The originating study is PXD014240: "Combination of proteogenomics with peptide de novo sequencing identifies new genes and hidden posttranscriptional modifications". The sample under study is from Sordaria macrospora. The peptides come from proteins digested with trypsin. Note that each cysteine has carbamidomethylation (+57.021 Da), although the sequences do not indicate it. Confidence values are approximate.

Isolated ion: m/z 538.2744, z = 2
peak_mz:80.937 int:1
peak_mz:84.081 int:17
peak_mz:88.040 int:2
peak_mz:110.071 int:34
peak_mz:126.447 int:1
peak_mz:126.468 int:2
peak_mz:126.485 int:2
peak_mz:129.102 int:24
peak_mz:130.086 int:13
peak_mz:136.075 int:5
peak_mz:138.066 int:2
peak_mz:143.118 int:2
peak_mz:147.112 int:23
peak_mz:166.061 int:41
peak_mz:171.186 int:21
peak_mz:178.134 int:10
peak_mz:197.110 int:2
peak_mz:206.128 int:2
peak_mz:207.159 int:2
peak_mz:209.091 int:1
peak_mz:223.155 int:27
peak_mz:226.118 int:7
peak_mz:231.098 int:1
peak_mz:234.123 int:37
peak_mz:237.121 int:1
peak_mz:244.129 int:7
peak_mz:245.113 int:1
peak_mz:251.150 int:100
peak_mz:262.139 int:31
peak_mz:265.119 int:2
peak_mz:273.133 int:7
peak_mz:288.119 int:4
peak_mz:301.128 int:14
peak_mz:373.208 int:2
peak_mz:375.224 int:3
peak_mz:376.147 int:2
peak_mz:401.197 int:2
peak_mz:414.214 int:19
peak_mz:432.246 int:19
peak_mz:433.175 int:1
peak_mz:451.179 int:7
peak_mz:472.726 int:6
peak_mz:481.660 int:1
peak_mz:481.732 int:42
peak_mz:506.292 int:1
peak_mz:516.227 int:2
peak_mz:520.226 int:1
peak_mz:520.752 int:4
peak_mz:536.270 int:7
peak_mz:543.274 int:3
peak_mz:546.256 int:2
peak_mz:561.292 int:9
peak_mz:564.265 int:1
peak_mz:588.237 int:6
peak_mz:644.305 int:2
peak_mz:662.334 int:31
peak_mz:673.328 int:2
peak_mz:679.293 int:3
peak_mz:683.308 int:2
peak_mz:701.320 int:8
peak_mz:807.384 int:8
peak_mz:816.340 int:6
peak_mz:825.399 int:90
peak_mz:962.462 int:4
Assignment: LHYTEGIDK - high, 99%
Elemental formula: C48H74N12O16; Precursor error: -0.3 ppm; Matched intensity: 76%; Protein match: Dehydrogenase FUB6 (SMACR_05844, A0A8S8ZIN7); Organism: Sordaria macrospora; Order not shown by the fragments: none
Fragment assignments: b2 = 251.150, y7 = 825.399, y8^2 = 481.732, immonium H = 110.071, y6 = 662.334, y2 = 262.139, a2 = 223.155, y1-H2O = 129.102, y1 = 147.112, y4 = 432.246, b3 = 414.214, immonium K-NH3 = 84.081, internal-HY = 301.128, y1-NH3 = 130.086, y5 = 561.292, b6 = 701.320, y7-H2O = 807.384, internal-HY-CO = 273.133, internal-YTEG = 451.179, y2-H2O = 244.129, y8-H2O^2 = 472.726, immonium Y = 136.075, internal-TEG = 288.119, y8 = 962.462, y3 = 375.224, y5-H2O = 543.274, b5 = 644.305, a6 = 673.328, b6-H2O = 683.308, internal-YT = 265.119, immonium D = 88.040, internal-TE = 231.098, internal-YT-CO = 237.121, y2-NH3 = 245.113